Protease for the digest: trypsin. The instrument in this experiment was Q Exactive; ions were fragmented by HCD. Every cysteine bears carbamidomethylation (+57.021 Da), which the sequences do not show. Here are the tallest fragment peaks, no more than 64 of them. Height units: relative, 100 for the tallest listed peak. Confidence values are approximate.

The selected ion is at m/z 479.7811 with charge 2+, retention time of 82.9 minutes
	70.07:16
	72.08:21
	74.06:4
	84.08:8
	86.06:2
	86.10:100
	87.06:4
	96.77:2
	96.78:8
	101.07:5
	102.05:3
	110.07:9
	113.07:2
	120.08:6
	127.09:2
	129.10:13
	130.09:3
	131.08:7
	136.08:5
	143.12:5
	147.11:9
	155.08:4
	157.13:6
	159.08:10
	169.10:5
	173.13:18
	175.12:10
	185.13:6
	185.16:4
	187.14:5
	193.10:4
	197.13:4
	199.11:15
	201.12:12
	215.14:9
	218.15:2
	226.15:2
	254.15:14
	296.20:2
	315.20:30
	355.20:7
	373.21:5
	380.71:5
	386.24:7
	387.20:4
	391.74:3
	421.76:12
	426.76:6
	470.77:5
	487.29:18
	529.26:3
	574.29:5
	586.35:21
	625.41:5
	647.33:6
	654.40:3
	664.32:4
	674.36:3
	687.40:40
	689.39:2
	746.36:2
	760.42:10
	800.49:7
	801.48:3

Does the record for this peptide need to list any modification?
No, none to report.

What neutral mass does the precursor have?
957.548 Da, calculated as (m/z − 1.00728) × 2.

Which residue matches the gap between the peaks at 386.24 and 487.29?
The separation is 101.05, consistent with threonine (T) at residue mass 101.05.

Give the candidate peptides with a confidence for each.
GTITVTAPAK (almost certain, 99%)

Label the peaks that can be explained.
immonium P	70.07
immonium V	72.08
immonium T	74.06
immonium K-NH3	84.08
immonium L/I	86.10
y1-H2O+	129.10
y1-NH3+	130.09
a2+	131.08
y1+	147.11
b2+	159.08
int. AP	169.10
int. TI-CO	187.14
int. TI-H2O	197.13
y2-NH3+	201.12
int. TI	215.14
y2+	218.15
b3-H2O+	254.15
y3+	315.20
b4-H2O+	355.20
b4+	373.21
y4+	386.24
y8-H2O++	391.74
y5+	487.29
y6+	586.35
y7+	687.40
y8+	800.49

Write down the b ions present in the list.
b2 and b4.

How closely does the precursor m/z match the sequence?
Using the theoretical m/z of 479.7820, one obtains an error of -1.9 ppm.

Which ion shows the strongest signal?
You are looking at immonium L/I at m/z 86.10, which corresponds to the immonium ion of leucine or isoleucine.